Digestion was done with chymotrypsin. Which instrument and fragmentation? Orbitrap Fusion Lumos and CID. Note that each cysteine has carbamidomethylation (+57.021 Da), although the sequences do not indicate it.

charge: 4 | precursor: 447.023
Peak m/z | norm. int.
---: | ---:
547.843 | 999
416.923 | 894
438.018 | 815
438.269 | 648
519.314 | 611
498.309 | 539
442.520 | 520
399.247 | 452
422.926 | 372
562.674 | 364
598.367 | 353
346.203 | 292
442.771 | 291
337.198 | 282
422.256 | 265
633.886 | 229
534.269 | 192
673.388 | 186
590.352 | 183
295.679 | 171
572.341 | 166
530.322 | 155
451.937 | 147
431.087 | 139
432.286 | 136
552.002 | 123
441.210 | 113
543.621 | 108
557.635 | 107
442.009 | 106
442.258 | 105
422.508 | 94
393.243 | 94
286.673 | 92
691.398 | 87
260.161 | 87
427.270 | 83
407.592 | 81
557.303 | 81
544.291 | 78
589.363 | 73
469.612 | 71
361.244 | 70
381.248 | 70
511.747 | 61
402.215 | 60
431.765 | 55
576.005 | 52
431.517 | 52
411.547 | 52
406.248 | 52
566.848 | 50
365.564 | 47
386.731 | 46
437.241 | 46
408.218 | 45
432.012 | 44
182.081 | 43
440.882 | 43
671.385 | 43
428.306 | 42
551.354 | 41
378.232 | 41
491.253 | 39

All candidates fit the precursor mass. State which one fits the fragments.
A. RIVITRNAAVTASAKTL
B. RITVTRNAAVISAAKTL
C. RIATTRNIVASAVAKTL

Answer: A (RIVITRNAAVTASAKTL). Counting the matched b and y ions gives 18 for A, 8 for B and 4 for C.

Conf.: 0.99
Identified fragments: y5++ at 260.161; y6-H2O++ at 286.673; y6++ at 295.679; y7-H2O++ at 337.198; y7++ at 346.203; y3 at 361.244; b10+++ at 365.564; y8-H2O++ at 386.731; b11+++ at 399.247; b12+++ at 422.926; b7++ at 427.270; y4 at 432.286; p-H2O++++ at 442.520; p-NH3++++ at 442.771; b13+++ at 451.937; b9++ at 498.309; y5 at 519.314; b10++ at 547.843; b16+++ at 552.002; y6-H2O at 572.341; b11-H2O++ at 589.363; y6 at 590.352; b11++ at 598.367; b12++ at 633.886; y7-H2O at 673.388; y7 at 691.398